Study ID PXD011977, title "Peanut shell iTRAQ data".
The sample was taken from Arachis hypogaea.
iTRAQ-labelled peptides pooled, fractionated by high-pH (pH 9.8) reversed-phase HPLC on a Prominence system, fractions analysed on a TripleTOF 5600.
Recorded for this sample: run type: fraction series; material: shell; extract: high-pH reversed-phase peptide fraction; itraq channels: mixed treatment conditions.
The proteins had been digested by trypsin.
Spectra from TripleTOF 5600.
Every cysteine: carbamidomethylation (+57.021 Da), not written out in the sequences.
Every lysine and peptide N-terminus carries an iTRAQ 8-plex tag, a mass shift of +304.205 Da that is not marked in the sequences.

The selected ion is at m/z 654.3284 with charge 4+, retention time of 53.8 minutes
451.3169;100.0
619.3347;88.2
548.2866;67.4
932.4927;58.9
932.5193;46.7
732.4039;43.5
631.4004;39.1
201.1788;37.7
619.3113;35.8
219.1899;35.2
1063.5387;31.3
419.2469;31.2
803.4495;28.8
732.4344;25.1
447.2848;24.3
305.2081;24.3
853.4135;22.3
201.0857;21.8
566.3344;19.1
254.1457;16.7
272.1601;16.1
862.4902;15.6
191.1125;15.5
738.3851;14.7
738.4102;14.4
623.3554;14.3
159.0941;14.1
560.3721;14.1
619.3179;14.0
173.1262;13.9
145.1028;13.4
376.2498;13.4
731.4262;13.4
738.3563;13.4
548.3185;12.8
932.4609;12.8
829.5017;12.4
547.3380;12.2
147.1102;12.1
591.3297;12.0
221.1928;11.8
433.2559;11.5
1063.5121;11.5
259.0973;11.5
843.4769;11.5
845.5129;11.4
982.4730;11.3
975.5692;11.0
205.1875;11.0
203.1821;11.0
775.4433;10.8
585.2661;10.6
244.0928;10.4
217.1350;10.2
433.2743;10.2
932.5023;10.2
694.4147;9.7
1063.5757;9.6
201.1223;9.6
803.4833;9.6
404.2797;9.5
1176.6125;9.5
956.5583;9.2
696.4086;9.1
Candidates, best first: {"NEAIAEMIASLANEDGDDK": 0.99}
Elemental formula: C95[13C]14H180N28[15N]2O41S
Precursor mass error: -8.0 ppm
Explained intensity: 38%
Bond coverage: 13 of 18
Order not shown by the fragments: A9-N13, G16-D17
Peak annotations:
451.3169;100.0 "y1"
619.3347;88.2 "b3"
548.2866;67.4 "b2"
932.4927;58.9 "none"
932.5193;46.7 "none"
732.4039;43.5 "b4"
631.4004;39.1 "none"
201.1788;37.7 "none"
619.3113;35.8 "none"
219.1899;35.2 "none"
1063.5387;31.3 "b7"
419.2469;31.2 "b1"
803.4495;28.8 "b5"
732.4344;25.1 "none"
447.2848;24.3 "none"
305.2081;24.3 "none"
853.4135;22.3 "y5"
201.0857;21.8 "none"
566.3344;19.1 "y2"
254.1457;16.7 "none"
272.1601;16.1 "int. IAS"
862.4902;15.6 "none"
191.1125;15.5 "none"
738.3851;14.7 "y4"
738.4102;14.4 "none"
623.3554;14.3 "none"
159.0941;14.1 "none"
560.3721;14.1 "none"
619.3179;14.0 "none"
173.1262;13.9 "none"
145.1028;13.4 "none"
376.2498;13.4 "none"
731.4262;13.4 "none"
738.3563;13.4 "none"
548.3185;12.8 "none"
932.4609;12.8 "none"
829.5017;12.4 "none"
547.3380;12.2 "none"
147.1102;12.1 "none"
591.3297;12.0 "a3"
221.1928;11.8 "none"
433.2559;11.5 "none"
1063.5121;11.5 "none"
259.0973;11.5 "none"
843.4769;11.5 "none"
845.5129;11.4 "none"
982.4730;11.3 "y6"
975.5692;11.0 "none"
205.1875;11.0 "none"
203.1821;11.0 "none"
775.4433;10.8 "none"
585.2661;10.6 "none"
244.0928;10.4 "none"
217.1350;10.2 "none"
433.2743;10.2 "none"
932.5023;10.2 "b6"
694.4147;9.7 "none"
1063.5757;9.6 "none"
201.1223;9.6 "none"
803.4833;9.6 "none"
404.2797;9.5 "none"
1176.6125;9.5 "b8"
956.5583;9.2 "none"
696.4086;9.1 "none"